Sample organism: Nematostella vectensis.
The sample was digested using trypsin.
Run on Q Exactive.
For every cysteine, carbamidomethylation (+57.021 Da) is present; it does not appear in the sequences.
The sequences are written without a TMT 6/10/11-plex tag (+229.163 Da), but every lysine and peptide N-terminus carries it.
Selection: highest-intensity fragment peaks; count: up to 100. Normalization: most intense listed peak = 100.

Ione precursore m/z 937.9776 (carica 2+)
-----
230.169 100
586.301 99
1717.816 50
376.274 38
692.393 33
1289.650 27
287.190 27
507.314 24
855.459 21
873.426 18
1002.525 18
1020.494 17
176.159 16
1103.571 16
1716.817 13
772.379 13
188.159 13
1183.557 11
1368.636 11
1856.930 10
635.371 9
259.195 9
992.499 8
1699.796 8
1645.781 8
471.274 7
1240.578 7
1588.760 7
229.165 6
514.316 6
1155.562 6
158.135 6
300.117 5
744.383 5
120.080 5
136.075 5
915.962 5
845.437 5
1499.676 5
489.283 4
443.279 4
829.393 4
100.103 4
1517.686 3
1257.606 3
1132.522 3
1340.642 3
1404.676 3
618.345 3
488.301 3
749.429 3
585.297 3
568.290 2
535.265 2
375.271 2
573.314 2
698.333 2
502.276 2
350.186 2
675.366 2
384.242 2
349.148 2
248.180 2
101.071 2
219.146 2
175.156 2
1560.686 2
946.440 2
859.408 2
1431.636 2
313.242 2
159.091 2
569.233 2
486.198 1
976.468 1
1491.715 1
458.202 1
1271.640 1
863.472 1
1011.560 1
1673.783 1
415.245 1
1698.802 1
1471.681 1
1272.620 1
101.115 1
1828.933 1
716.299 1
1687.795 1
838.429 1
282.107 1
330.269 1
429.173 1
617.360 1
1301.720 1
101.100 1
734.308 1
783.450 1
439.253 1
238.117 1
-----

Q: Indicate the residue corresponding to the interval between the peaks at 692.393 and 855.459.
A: Observed difference: 163.066. Matching residue: tyrosine (Y). Residue mass: 163.063.

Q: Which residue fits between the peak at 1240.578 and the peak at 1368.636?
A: The observed gap, 128.058, agrees with the residue mass of glutamine (Q), 128.059.

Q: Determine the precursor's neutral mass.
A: In daltons, 1873.941, from (m/z − 1.00728) × 2.

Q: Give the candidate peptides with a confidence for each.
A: GPSDWTFYGQMK
Probability: 0.99
Alternative assignments: n/a

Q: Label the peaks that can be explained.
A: 376.274 is y1, 507.314 is y2, 635.371 is y3, 692.393 is y4, 855.459 is y5, 1002.525 is y6, 1103.571 is y7, 1289.650 is y8, 1404.676 is y9, 1491.715 is y10, 1588.760 is y11, 287.190 is b1, 384.242 is b2, 471.274 is b3, 586.301 is b4, 772.379 is b5, 873.426 is b6, 1020.494 is b7, 1183.557 is b8, 1240.578 is b9, 1368.636 is b10, 1499.676 is b11, 617.360 is y3-H2O, 618.345 is y3-NH3, 675.366 is y4-NH3, 838.429 is y5-NH3, 1271.640 is y8-H2O, 1272.620 is y8-NH3, 568.290 is b4-H2O, 259.195 is a1, 443.279 is a3, 744.383 is a5, 845.437 is a6, 992.499 is a7, 1155.562 is a8, 1340.642 is a10, 1471.681 is a11, 282.107 is internal PSD-H2O, 300.117 is internal PSD, 349.148 is internal YGQ, 486.198 is internal PSDW, 734.308 is internal PSDWTF, 101.071 is imm Q, 120.080 is imm F, 136.075 is imm Y, 159.091 is imm W, 230.169 is cleaved tag